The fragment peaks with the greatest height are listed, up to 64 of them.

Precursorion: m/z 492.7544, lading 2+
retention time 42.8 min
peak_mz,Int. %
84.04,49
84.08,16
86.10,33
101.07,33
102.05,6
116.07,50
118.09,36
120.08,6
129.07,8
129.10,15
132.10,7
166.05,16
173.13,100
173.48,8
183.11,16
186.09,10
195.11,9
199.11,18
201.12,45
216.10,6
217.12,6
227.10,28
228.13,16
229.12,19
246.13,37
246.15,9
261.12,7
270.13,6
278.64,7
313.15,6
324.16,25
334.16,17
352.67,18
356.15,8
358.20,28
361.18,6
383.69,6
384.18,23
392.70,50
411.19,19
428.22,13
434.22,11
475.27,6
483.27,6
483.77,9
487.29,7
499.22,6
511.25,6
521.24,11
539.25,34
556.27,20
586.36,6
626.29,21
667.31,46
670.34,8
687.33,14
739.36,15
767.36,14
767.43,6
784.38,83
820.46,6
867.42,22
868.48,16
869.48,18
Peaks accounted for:
mz,ion
118.09,y1
246.15,y2
687.33,y6
784.38,y7
201.12,b2
739.36,b7
867.42,b8
228.13,y2-H2O
229.12,y2-NH3
767.36,y7-NH3
183.11,b2-H2O
173.13,a2
324.16,PPE internal
411.19,PPES internal
539.25,PPESQ internal
667.31,PPESQQ internal
84.04,imm E-H2O
86.10,imm L/I
101.07,imm Q
102.05,imm E
First choice: SLPPESQQV (99%)
Mods: none
Calculated monoisotopic mass: 983.4924 Da
Error: +1.9 ppm
Matched intensity: 52%
Cleavages seen: 4 of 8
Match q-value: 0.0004
Species: Homo sapiens
Precursor neutral mass: 983.494 Da
Residues whose order the peaks leave open: S1-L2, P4-Q7

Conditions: The sample derives from Homo sapiens. Experimental condition: run type: fraction series; strain: SK-N-MC expressing HLA-A*02:01; material: cells; health: Ewing sarcoma; treatment: interferon gamma; dose: 100 IU/mL; time: 24 h; extract: HLA class I peptides (bb7.2 immunoprecipitation); fraction: 1. These peptides were analyzed without prior protease digestion. The instrument was Orbitrap Fusion, and the fragmentation method was HCD.